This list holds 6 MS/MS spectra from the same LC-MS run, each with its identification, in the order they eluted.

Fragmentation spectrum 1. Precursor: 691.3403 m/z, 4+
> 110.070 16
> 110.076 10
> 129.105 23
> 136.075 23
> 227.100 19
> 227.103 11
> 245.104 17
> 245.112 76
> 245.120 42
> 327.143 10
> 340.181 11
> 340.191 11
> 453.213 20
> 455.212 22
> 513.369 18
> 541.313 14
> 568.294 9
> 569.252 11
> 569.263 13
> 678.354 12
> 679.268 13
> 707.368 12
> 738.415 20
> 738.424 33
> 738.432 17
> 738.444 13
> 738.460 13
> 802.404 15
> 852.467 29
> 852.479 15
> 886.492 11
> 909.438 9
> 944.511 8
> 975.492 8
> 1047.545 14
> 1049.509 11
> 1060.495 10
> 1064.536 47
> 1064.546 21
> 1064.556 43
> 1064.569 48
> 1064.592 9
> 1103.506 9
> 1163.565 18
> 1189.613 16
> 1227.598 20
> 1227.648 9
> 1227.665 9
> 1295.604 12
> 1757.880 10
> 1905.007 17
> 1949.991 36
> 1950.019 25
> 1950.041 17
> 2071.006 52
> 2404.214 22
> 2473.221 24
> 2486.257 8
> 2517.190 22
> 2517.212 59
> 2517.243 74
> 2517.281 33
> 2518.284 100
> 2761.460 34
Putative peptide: KPRQIDNPDYKGTWIHPEIDNPE
ID confidence: very likely, 90%
Other possibilities: n/a
Peak annotations:
110.070	imm. H
136.075	imm. Y
227.103	y2-H2O
245.112	y2
340.181	internal-PEI
455.212	internal-PEID
569.252	y5-H2O
678.354	b11++
738.424	b6
852.467	b7
975.492	b16++
1064.546	b9
1227.598	b10
1949.991	b16
2404.214	b20

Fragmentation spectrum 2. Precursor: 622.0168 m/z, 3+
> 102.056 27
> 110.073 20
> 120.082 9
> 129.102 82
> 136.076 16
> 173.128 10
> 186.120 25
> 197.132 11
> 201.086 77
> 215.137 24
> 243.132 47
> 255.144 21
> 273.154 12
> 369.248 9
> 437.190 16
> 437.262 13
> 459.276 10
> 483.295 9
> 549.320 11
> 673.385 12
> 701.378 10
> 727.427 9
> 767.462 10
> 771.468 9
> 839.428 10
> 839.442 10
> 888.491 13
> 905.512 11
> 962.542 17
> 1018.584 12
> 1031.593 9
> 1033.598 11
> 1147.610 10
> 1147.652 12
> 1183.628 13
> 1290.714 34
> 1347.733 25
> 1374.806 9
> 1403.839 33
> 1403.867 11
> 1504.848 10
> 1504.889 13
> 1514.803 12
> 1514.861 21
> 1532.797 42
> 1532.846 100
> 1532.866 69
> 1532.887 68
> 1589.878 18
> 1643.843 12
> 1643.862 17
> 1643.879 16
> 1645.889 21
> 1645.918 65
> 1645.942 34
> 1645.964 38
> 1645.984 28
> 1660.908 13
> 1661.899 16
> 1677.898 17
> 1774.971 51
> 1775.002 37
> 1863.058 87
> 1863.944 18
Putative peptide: GKSINAGGHKVGLALELEA
ID confidence: very likely, 90%
Other possibilities: n/a
Peak annotations:
102.056	imm. E
110.073	imm. H
186.120	b2
201.086	y2-H2O
255.144	b3-H2O
273.154	b3
1031.593	b11-H2O
1290.714	b14
1347.733	y14-NH3
1403.839	b15
1504.848	a16
1514.861	b16-H2O
1532.846	b16
1645.942	b17
1660.908	y17-H2O
1661.899	y17-NH3
1774.971	b18

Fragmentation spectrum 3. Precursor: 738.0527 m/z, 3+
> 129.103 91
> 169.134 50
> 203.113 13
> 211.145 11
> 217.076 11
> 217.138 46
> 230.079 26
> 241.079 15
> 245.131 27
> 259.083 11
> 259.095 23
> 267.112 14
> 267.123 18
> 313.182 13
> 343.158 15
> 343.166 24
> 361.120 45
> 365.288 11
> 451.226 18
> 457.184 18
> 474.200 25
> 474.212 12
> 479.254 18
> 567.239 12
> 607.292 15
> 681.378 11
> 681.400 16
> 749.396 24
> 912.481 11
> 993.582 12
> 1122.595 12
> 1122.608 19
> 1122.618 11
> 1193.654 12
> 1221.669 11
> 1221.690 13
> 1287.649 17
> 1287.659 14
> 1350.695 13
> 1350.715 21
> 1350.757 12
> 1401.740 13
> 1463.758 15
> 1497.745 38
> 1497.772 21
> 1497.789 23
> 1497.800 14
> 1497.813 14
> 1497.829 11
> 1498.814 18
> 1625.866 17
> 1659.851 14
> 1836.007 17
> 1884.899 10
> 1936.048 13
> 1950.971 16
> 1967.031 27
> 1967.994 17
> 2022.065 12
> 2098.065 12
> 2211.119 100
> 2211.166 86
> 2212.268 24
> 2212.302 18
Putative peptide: LMNDIKPIWQRPSKEVEE
ID confidence: very likely, 90%
Other possibilities: n/a
Peak annotations:
217.138	a2
245.131	b2
259.095	y2-H2O
313.182	internal-PSK
343.158	internal-NDI
361.120	internal-MND
457.184	b4-NH3
474.200	b4
681.378	internal-PIWQR
749.396	y12++
1221.669	b10-H2O
1287.649	y10
1497.772	y12
1625.866	y13
1836.007	y15-H2O
1936.048	b16
1950.971	y16-NH3
1967.994	y16

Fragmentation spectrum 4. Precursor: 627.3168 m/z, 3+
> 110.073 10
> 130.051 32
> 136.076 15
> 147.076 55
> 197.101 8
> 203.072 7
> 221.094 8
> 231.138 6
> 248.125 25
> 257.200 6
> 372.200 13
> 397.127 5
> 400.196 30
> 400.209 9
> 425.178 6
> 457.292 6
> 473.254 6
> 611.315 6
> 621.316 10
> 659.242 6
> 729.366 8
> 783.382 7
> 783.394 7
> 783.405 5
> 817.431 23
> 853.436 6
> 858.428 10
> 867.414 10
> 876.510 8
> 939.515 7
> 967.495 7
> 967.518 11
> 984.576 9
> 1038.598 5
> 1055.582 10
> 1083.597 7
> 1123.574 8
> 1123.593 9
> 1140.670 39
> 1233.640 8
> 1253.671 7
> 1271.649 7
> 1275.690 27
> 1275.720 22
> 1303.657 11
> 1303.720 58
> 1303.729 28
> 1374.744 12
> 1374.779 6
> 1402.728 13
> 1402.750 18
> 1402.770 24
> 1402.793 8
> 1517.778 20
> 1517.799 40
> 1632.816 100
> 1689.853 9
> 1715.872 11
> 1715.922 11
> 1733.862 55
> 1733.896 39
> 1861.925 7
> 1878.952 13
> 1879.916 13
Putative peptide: GRGEPRFIAVGYVDDTQ
ID confidence: near certain, 99%
Other possibilities: n/a
Peak annotations:
130.051	y1-NH3
136.076	b3++
147.076	y1
197.101	b2-NH3
221.094	internal-GY
248.125	y2
372.200	a4
400.196	b4
621.316	parent-H2O+++
783.394	b7-NH3
858.428	b16-H2O++
867.414	b16++
967.518	b9-NH3
984.576	b9
1083.597	b10
1123.593	b11-NH3
1140.670	b11
1275.690	a12
1303.720	b12
1374.779	a13
1402.750	b13
1517.778	b14
1632.816	b15
1715.872	b16-H2O
1733.862	b16
1879.916	parent

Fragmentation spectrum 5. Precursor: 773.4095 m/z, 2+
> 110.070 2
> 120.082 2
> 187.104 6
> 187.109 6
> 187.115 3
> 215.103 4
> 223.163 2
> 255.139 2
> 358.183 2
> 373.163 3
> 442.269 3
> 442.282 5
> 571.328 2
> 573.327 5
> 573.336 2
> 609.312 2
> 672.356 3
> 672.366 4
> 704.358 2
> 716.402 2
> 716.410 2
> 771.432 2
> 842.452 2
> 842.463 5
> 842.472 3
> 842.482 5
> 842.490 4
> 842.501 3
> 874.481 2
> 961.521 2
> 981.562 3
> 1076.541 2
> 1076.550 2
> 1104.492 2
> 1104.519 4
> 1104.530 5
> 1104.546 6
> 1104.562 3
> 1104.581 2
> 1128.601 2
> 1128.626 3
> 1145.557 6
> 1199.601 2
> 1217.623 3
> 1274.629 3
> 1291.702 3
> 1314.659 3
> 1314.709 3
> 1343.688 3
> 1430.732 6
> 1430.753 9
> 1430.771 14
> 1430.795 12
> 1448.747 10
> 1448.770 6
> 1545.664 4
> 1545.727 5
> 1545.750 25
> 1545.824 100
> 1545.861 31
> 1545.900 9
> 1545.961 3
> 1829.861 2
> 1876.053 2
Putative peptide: DVGEFRAVTELGRP
ID confidence: near certain, 99%
Other possibilities: n/a
Peak annotations:
120.082	imm. F
187.109	a2
215.103	b2
255.139	y2-NH3
442.282	y4
571.328	y5
573.327	y10++
609.312	b11++
672.366	y6
771.432	y7
842.472	y8
981.562	y9-NH3
1076.541	a10
1104.530	b10
1128.626	y10-NH3
1199.601	b11-H2O
1217.623	b11
1274.629	b12
1314.659	y12-NH3
1430.732	b13
1430.771	y13

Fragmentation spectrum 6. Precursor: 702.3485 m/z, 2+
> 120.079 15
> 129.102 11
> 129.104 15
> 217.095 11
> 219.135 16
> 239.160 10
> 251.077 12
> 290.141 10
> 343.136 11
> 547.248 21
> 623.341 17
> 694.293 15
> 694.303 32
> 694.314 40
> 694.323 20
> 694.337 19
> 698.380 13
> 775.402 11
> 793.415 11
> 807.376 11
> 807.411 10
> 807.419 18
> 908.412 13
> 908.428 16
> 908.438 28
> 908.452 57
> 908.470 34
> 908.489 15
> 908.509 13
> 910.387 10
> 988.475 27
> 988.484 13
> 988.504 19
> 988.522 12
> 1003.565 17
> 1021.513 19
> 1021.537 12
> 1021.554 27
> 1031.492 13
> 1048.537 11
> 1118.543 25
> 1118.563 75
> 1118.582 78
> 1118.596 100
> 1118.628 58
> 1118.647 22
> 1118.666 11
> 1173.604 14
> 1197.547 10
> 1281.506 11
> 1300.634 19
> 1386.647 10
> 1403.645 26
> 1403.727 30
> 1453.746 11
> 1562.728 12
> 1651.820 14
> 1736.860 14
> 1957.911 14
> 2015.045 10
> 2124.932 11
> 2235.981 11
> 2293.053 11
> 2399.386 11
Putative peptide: NGNPITIFQERD
ID confidence: near certain, 99%
Other possibilities: n/a
Peak annotations:
120.079	imm. F
290.141	y2
547.248	y4
694.314	y5
807.411	y6
908.452	y7
1021.537	y8
1118.582	y9

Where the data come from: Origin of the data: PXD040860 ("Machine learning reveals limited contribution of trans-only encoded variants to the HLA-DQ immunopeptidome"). The biological material was derived from Homo sapiens. HLA-DQ affinity purification with SPVL3 antibody from cell pellets, acid elution, offline C18 RP-HPLC fractionation at pH 2 (2-min fractions), with iRT peptides added; nanoLC C18 gradient, TripleTOF 5600, positive mode IDA with CID. Recorded for this sample: run type: fraction series; strain: IHW09100; material: HLA-homozygous B lymphoblastoid cells; medium: RPMI with 15% fetal bovine serum and sodium pyruvate; extract: HLA-DQ-bound peptides (SPVL3 antibody affinity eluate); fraction: RP-HPLC fraction 21. These peptides were analyzed without prior protease digestion. Which instrument? TripleTOF 5600.